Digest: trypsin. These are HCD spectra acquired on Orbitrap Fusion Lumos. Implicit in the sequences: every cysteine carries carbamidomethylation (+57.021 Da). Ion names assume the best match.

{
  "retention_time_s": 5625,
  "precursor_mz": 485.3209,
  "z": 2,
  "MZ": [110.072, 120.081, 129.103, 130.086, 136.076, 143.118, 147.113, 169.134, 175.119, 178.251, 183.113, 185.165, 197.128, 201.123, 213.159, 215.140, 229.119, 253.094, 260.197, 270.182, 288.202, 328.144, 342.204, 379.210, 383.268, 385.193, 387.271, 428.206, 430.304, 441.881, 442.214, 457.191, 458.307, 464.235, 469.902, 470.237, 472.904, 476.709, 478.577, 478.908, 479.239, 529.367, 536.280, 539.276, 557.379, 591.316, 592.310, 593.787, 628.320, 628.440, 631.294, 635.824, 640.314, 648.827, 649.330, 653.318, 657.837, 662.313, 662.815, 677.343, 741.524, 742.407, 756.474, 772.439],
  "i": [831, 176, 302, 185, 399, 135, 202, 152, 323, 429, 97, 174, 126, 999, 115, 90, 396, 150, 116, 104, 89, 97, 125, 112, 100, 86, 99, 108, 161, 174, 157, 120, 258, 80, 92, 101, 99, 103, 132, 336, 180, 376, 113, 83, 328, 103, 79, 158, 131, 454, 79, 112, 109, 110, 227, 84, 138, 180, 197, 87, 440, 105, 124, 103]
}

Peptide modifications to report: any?
No, none to report.

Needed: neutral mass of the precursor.
It is 968.627 Da, since (m/z − 1.00728) × 2 gives that value.

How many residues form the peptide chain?
9 amino acid residues.

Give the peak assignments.
y1 = 147.113 | y2 = 260.197 | y4 = 430.304 | y5 = 529.367 | y6 = 628.440 | y7 = 741.524 | b2 = 229.119 | b3 = 342.204 | y1-H2O = 129.103 | y1-NH3 = 130.086 | a2 = 201.123 | VGI internal = 270.182 | VGIL internal = 383.268

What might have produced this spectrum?
DLLVVGILK
Match probability: 99%

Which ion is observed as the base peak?
The ion a2 gives the peak at m/z 201.123; it corresponds to the first 2 residues (DL), charge 1+, minus CO.